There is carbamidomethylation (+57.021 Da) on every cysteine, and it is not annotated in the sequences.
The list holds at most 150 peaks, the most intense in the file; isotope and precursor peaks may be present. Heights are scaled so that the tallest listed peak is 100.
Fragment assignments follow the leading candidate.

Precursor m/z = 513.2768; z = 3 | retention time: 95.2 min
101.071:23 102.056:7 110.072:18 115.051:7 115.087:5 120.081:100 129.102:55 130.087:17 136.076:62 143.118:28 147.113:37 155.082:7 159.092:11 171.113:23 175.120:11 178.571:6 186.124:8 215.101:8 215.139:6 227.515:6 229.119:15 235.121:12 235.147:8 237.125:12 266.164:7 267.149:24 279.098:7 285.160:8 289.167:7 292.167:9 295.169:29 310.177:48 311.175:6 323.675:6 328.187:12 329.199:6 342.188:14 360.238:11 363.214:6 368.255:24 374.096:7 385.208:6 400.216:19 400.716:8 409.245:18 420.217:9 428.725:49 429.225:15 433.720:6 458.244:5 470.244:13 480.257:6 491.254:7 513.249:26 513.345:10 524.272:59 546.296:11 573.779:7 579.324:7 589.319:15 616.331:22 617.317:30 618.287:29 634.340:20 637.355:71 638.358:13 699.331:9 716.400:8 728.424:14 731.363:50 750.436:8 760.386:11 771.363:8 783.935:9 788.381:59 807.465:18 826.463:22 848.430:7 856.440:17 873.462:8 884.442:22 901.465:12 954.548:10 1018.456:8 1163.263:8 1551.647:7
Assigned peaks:
Imm-F	120.081
y5	637.355
Imm-Y	136.076
b8	788.381
y4	524.272
y1-H2O	129.102
b7	731.363
y2	310.177
y1	147.113
b6	617.317
internal GL-CO	143.118
Imm-Q	101.071
internal GL	171.113
b9-NH3	884.442
y3	409.245
y7	807.465
y1-NH3	130.087
internal ID	229.119
a6	589.319
b4	342.188
b5	470.244
y5 M+1	638.358
b9	901.465
internal IDV	328.187
a8	760.386
y2-H2O	292.167
y6	750.436
internal DV	215.101
b8-NH3	771.363
b2	115.051
internal IDVY	491.254
Putative peptide: GGARQFNGLIDVYK - 0.99
Modifications: none
Theoretical neutral mass: 1536.8049 Da
Explained intensity: 57%
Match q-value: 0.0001
Source protein: ADP,ATP carrier protein 2 (PET9, P18239)
Protein's organism: Saccharomyces cerevisiae
Measured neutral mass: 1536.809 Da
Order not shown by the fragments: A3-R4

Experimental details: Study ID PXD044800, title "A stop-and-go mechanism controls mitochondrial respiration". The analysed material came from Saccharomyces cerevisiae. Sample details: material: mitochondria. For digestion, trypsin was used. Spectra were acquired on Orbitrap Exploris 480.